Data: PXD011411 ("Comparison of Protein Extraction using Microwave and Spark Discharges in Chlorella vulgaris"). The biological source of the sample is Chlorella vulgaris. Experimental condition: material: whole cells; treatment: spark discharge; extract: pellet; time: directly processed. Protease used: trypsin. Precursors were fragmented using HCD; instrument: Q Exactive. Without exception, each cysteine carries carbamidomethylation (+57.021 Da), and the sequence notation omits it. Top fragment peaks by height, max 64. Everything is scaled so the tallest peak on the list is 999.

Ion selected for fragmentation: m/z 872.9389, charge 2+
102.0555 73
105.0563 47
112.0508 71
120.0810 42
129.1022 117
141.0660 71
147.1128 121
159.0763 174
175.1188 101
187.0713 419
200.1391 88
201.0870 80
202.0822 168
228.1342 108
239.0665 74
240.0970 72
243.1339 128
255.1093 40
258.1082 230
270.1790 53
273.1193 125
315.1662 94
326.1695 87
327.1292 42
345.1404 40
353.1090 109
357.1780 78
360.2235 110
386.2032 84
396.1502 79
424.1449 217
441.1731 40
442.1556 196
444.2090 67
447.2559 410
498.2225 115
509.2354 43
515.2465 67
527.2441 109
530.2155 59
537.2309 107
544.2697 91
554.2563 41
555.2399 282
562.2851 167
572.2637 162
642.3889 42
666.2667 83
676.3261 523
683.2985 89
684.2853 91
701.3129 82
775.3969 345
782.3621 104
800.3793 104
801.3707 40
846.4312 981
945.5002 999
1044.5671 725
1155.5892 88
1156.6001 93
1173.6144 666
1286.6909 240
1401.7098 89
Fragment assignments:
102.0555,immonium E
129.1022,y1-H2O
147.1128,y1
159.0763,a2
187.0713,b2
200.1391,NL-CO internal
201.0870,EA internal
202.0822,SN internal
228.1342,NL internal
240.0970,b3-H2O
243.1339,LE internal
255.1093,ASN-H2O internal
258.1082,b3
270.1790,VVA internal
273.1193,ASN internal
315.1662,SNL internal
327.1292,b4-H2O
345.1404,b4
357.1780,NLE internal
360.2235,y4
386.2032,ASNL internal
441.1731,b5-H2O
442.1556,b5-NH3
444.2090,SNLE internal
447.2559,y5
544.2697,y6-H2O
554.2563,b6-H2O
555.2399,b6-NH3
562.2851,y6
572.2637,b6
676.3261,y7
683.2985,b7-H2O
684.2853,b7-NH3
701.3129,b7
775.3969,y8
782.3621,b8-H2O
800.3793,b8
846.4312,y9
945.5002,y10
1044.5671,y11
1173.6144,y12
1286.6909,y13
ID: GEASNLEVVAVNDSGGVK
Chance of being right: 0.99
PTMs: none
Formula: C72H121N21O29
Precursor mass error: -0.4 ppm
Share of listed intensity explained: 83%
Backbone bonds with an ion: 14 of 17
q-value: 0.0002
Order taken from the database: G1-E2, G15-V17